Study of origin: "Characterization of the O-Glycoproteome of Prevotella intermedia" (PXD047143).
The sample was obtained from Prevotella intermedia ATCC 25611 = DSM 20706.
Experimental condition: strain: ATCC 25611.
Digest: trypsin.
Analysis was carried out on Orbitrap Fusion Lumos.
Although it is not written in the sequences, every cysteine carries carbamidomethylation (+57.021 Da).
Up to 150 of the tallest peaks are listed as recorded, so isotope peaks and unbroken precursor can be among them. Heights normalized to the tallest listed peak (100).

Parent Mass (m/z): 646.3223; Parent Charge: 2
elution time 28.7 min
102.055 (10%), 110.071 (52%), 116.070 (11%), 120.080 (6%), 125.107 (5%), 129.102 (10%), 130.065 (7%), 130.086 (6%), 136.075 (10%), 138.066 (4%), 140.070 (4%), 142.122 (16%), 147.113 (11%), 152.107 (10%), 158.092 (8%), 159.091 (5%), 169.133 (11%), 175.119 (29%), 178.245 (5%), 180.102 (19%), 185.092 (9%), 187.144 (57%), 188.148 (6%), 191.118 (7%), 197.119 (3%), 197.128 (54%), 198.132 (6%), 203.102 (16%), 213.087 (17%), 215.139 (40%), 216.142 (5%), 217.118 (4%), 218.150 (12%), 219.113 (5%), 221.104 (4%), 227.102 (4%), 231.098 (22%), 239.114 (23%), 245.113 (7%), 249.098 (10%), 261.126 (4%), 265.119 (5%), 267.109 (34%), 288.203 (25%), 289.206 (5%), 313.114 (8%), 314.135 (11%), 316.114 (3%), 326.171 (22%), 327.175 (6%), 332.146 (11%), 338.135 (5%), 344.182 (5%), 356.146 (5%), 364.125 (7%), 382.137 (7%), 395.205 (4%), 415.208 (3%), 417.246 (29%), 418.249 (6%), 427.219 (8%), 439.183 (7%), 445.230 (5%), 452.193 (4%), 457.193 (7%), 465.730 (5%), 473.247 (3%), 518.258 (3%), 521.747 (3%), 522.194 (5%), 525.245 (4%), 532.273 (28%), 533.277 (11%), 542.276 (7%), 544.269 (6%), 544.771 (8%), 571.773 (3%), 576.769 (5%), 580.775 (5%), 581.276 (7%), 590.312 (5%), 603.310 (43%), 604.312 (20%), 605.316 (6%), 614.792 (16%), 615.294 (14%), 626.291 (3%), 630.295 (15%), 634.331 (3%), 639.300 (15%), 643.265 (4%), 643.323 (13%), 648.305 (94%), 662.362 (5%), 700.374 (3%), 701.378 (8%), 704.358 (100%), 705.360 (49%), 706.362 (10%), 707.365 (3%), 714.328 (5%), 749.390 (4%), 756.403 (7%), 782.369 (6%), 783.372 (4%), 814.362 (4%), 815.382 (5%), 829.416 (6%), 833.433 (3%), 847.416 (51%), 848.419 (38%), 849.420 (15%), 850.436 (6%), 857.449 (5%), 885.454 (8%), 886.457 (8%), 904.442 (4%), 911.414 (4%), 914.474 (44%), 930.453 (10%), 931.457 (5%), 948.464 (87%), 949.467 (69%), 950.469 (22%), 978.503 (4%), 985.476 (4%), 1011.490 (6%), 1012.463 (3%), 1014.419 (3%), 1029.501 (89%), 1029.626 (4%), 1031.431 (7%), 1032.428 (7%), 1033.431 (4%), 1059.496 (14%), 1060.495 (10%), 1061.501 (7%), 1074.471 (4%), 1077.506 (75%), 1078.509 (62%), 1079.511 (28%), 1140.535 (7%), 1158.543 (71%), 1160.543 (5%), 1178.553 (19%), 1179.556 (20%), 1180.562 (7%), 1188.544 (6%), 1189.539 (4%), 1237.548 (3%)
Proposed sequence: LTETE(me)TADELR, good
Modifications: methylation on E5
Calculated mass: 1290.6303 Da
Explained intensity: 57%
Cleavages seen: 10 of 10
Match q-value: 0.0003
Measured neutral mass: 1290.630 Da
Assigned peaks: y1+ (175.119), y2+ (288.203), y3+ (417.246), y4+ (532.273), y5+ (603.310), y6+ (704.358), y7+ (847.416), y8+ (948.464), y9+ (1077.506), y10+ (1178.553), b2+ (215.139), b3+ (344.182), b4+ (445.230), y1-NH3+ (158.092), y7-H2O++ (415.208), y8-H2O+ (930.453), y8-H2O++ (465.730), y9-H2O+ (1059.496), y10-H2O+ (1160.543), y10-H2O++ (580.775), b2-H2O+ (197.128), b3-H2O+ (326.171), b4-H2O+ (427.219), a2+ (187.144), internal-TE-CO (203.102), internal-TE-H2O (213.087), internal-TE(me)-CO (217.118), internal-TE(me)-H2O (227.102), internal-TE (231.098), internal-TE(me) (245.113), internal-TET-H2O (314.135), internal-ADE (316.114), internal-TET (332.146), E immonium (102.055), a2+ isotope (188.148), b2-H2O+ isotope (198.132), b2+ isotope (216.142), y2+ isotope (289.206), b3-H2O+ isotope (327.175), y3+ isotope (418.249), y4+ isotope (533.277), y10-H2O++ isotope (581.276), y5+ isotope (604.312), y5+ 2nd isotope (605.316), y6+ isotope (705.360), y6+ 2nd isotope (706.362), y6+ 3rd isotope (707.365), y7+ isotope (848.419), y7+ 2nd isotope (849.420), y8-H2O+ isotope (931.457), y8+ isotope (949.467), y8+ 2nd isotope (950.469), y9-H2O+ isotope (1060.495), y9-H2O+ 2nd isotope (1061.501), y9+ isotope (1078.509), y9+ 2nd isotope (1079.511), y10+ isotope (1179.556), y10+ 2nd isotope (1180.562)